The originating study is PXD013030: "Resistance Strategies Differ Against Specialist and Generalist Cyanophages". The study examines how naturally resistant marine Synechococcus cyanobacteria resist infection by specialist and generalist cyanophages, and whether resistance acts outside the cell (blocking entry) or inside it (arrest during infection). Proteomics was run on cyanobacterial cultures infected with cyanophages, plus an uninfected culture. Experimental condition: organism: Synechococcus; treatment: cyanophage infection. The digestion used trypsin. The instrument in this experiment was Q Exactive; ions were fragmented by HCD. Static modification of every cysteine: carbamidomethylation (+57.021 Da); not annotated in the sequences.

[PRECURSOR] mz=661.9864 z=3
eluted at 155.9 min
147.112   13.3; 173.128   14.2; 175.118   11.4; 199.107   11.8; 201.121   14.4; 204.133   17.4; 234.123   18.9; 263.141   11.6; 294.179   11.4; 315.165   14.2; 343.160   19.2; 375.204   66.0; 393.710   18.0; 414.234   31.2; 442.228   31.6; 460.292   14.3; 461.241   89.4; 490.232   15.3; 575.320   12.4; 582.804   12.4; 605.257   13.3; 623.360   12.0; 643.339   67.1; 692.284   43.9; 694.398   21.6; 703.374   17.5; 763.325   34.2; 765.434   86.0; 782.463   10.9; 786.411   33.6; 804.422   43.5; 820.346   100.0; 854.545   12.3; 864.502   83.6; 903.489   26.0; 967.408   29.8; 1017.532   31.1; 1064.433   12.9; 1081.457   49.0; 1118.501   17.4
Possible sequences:
1. KAFIDQTVNFGASDDPMK - confident
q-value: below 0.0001
Fragment annotation:
147.112,y1
375.204,y3
490.232,y4
605.257,y5
692.284,y6
763.325,y7
820.346,y8
967.408,y9
1081.457,y10
460.292,b4
575.320,b5
703.374,b6
804.422,b7
903.489,b8
1017.532,b9
582.804,b10²⁺
1064.433,y10-NH3
786.411,b7-H2O
393.710,b7-H2O²⁺
173.128,internal TV-CO
201.121,internal TV
315.165,internal TVN